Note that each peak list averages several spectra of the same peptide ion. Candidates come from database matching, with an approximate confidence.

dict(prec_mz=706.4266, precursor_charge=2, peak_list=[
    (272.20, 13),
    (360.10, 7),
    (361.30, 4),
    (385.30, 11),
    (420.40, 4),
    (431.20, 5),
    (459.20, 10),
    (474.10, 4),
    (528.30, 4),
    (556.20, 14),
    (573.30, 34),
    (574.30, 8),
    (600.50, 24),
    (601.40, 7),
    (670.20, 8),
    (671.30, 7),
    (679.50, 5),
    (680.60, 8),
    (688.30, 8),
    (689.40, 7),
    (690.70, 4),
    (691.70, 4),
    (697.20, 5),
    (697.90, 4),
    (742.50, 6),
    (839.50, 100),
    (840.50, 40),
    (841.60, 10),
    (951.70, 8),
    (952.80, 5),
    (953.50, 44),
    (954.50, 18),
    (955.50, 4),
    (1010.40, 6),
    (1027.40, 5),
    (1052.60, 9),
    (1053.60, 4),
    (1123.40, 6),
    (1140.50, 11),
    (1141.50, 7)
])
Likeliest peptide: LVFVNPPFLLPR
Confidence: firm, 99%
Calculated monoisotopic mass: 1410.8387 Da
Organism: Rattus norvegicus
Order not shown by the fragments: L1-V2, P7-L9, P11-R12
Peak annotations: 272.20: y2, 385.30: y3, 742.50: y6, 839.50: y7, 420.40: y7++, 953.50: y8, 1052.60: y9, 600.50: y10++, 360.10: b3, 459.20: b4, 573.30: b5, 670.20: b6, 1027.40: b9, 1140.50: b10, 556.20: b5-NH3, 1010.40: b9-NH3, 431.20: a4, 574.30: b5 iso1, 840.50: y7 iso1, 954.50: y8 iso1, 1053.60: y9 iso1, 1141.50: b10 iso1

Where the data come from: Material from Rattus norvegicus was analysed. Fragmentation method: CID. MS2 resolution: low (0.5 m/z tolerance).